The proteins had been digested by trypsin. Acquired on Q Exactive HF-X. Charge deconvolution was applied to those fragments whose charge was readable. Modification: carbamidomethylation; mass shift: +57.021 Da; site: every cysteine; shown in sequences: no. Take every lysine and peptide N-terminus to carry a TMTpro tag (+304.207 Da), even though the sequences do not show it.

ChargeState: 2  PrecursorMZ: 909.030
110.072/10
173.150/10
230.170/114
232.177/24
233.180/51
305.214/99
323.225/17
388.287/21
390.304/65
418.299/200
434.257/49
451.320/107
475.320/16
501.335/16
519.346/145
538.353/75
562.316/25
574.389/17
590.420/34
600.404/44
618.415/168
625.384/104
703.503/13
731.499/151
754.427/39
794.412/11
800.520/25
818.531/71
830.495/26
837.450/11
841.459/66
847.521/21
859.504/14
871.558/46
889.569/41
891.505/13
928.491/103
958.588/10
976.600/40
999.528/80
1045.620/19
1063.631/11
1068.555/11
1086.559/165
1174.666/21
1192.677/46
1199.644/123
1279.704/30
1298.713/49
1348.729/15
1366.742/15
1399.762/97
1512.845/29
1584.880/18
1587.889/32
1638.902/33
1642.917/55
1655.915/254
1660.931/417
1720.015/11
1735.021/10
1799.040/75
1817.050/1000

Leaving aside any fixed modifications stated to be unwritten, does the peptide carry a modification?
No.

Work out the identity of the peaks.
y1 +K 451.320
y2 +S 538.353
y3 +S 625.384
y4 +E 754.427
y5 +S 841.459
y6 +S 928.491
y7 +A 999.528
y8 +S 1086.559
y9 +L 1199.644
y10 +V 1298.713
y11 +T 1399.762
b1 +L 418.299
b2 +T 519.346
b3 +V 618.415
b4 +L 731.499
b5 +S 818.531
b6 +A 889.569
b7 +S 976.600
b8 +S 1063.631
b9 +E 1192.677
b10 +S 1279.704
b11 +S 1366.742
y8-H2O 1068.555
b2-H2O 501.335
b3-H2O 600.404
b5-H2O 800.520
b6-H2O 871.558
b7-H2O 958.588
b8-H2O 1045.620
b9-H2O 1174.666
b11-H2O 1348.729
a1 390.304
a3 590.420
a4 703.503
precursor 1817.050
intact tag 305.214

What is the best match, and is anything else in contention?
LTVLSASSESSK - very high

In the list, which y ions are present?
y1, y2, y3, y4, y5, y6, y7, y8, y9, y10 and y11.